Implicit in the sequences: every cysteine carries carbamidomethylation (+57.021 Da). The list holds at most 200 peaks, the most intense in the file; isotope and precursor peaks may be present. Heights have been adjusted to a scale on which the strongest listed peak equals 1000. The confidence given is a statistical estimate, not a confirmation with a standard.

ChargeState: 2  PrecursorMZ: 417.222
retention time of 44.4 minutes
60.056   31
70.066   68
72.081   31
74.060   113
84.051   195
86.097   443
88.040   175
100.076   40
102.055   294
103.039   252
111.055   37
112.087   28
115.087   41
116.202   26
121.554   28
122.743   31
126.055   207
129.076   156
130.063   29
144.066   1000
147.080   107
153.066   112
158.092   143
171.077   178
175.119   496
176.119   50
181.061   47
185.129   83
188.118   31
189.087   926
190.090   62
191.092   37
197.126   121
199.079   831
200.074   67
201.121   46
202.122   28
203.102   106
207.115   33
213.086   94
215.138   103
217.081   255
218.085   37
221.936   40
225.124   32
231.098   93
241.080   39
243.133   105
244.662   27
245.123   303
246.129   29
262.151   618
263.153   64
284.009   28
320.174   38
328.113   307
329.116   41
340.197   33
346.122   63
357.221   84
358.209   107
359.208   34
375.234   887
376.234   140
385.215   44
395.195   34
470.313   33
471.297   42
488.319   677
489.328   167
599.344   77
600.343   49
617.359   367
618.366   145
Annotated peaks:
y1 +R 175.119
y2 +S 262.151
y3 +L 375.234
y4 +L 488.319
y4++ 244.662
y5 +E 617.359
b2 +DT 217.081
b3 +E 346.122
y1-NH3 158.092
y2-NH3 245.123
y3-H2O 357.221
y3-NH3 358.209
y4-H2O 470.313
y4-NH3 471.297
y5-H2O 599.344
b3-H2O 328.113
a1 88.040
a2 189.087
internal LS 201.121
internal TE-CO 203.102
internal TE-H2O 213.086
internal EL-CO 215.138
internal EL-H2O 225.124
internal TE 231.098
internal EL 243.133
T immonium 74.060
L/I immonium 86.097
E immonium 102.055
R-NH3 immonium 112.087
a2 isotope 190.090
b2 isotope 218.085
y2-NH3 isotope 246.129
y2 isotope 263.153
b3-H2O isotope 329.116
y3 isotope 376.234
y5-H2O isotope 600.343
y5 isotope 618.366
Peptide: DTELLSR
Confidence: confident, 98%
Modifications: none | Chemical formula: C34H60N10O14 | Matched intensity: 64% | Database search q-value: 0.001 | Source protein: Small ribosomal subunit protein bS18 (rpsR, Q04JL0) | Position in protein: 30-36 | Observed mass: 832.429 Da

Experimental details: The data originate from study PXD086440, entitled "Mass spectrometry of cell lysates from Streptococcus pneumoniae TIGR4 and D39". Organisms in this study: Streptococcus pneumoniae TIGR4 and Streptococcus pneumoniae D39. Filtered lysates separated on Superdex 75 SEC; fractions 4-5 concentrated (10 kDa cutoff), run on 12% SDS-PAGE, Coomassie-stained bands excised and trypsin-digested; LC-MS/MS on Q Exactive HF. The proteins had been digested by trypsin. Recorded on Q Exactive HF.